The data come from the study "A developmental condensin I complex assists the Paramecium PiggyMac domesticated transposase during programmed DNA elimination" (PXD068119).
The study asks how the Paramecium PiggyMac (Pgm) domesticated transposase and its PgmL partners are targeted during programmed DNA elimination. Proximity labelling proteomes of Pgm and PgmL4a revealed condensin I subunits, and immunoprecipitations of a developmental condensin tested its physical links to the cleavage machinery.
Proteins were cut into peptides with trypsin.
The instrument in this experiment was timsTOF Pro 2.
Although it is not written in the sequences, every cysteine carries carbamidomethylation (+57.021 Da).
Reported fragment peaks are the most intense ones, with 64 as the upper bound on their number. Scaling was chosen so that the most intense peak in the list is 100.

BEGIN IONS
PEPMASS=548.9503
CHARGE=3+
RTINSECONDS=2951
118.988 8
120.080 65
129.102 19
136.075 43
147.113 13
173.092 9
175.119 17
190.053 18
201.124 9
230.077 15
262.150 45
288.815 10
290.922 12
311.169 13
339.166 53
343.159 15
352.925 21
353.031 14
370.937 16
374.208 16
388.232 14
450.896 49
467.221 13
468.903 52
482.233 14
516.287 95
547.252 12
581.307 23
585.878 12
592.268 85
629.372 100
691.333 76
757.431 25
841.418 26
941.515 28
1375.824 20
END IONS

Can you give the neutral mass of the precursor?
That works out to 1643.829 Da: (m/z − 1.00728) × 3.

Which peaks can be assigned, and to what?
175.12: y1+
262.15: y2+
592.27: y5+
691.33: y6+
482.23: b5+
581.31: b6+
841.42: b8+
129.10: a2+
311.17: internal NVP
374.21: internal PYI
136.08: immonium Y

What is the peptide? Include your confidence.
VGPNNVPYIVTNDSR [near certain]

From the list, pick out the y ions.
y1, y2, y5 and y6.

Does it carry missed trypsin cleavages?
It has none.

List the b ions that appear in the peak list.
b5, b6 and b8.

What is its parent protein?
Uncharacterized protein (GSPATT00017030001, A0DHZ2), residues 683 to 697.